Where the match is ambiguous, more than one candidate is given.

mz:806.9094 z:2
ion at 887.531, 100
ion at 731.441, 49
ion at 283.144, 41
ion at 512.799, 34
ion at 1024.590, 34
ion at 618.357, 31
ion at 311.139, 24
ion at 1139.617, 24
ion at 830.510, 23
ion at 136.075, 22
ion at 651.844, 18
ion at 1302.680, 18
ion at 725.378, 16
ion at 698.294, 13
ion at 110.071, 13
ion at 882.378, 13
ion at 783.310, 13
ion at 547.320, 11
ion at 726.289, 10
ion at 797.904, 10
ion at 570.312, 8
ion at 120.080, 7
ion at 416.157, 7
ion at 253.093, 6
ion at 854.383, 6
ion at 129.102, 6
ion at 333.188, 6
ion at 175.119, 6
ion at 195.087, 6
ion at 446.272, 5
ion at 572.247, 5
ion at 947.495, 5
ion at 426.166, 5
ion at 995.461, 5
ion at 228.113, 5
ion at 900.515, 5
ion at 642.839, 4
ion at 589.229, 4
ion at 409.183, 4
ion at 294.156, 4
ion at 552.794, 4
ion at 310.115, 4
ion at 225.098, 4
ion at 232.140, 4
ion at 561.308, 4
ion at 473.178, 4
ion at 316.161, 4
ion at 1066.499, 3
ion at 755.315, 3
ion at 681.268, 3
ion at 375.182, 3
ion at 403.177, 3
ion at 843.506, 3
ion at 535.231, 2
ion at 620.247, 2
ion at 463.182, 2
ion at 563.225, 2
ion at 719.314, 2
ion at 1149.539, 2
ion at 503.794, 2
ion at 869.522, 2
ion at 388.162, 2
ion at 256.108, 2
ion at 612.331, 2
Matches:
* YFYDHGVIATLTGR, probability 0.99
PTMs: none | Monoisotopic mass: 1611.8045 Da | Precursor mass error: -0.2 ppm | Bonds covered: 13 of 13 | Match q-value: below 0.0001 | Precursor neutral mass: 1611.804 Da
Fragment annotation: y1 175.119; y2 232.140; y3 333.188; y4 446.272; y5 547.320; y6 618.357; y7 731.441; y8 830.510; y9 887.531; y10 1024.590; y10^2+ 512.799; y11 1139.617; y11^2+ 570.312; y12 1302.680; y12^2+ 651.844; y13^2+ 725.378; b2 311.139; b4 589.229; b5 726.289; b6 783.310; b7 882.378; b8 995.461; b9 1066.499; y3-NH3 316.161; y9-H2O 869.522; y10-H2O^2+ 503.794; y11-H2O^2+ 561.308; y12-H2O^2+ 642.839; b10-H2O 1149.539; a2 283.144; a5 698.294; a6 755.315; a7 854.383; p-H2O^2+ 797.904; int(HG) 195.087; int(DH-CO) 225.098; int(DH) 253.093; int(HGV) 294.156; int(DHG) 310.115; int(DHGV) 409.183; int(YDH) 416.157; int(FYD) 426.166; int(YDHG) 473.178; int(FYDH) 563.225; immonium H 110.071; immonium F 120.080; immonium Y 136.075

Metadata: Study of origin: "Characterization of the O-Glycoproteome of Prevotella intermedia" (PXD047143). The biological material was derived from Prevotella intermedia ATCC 25611 = DSM 20706. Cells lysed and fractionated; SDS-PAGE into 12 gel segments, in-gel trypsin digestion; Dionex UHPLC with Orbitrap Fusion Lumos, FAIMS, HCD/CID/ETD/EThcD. Sample conditions: strain: ATCC 25611. Protein digestion was performed with trypsin. Tandem mass spectra were obtained on Orbitrap Fusion Lumos.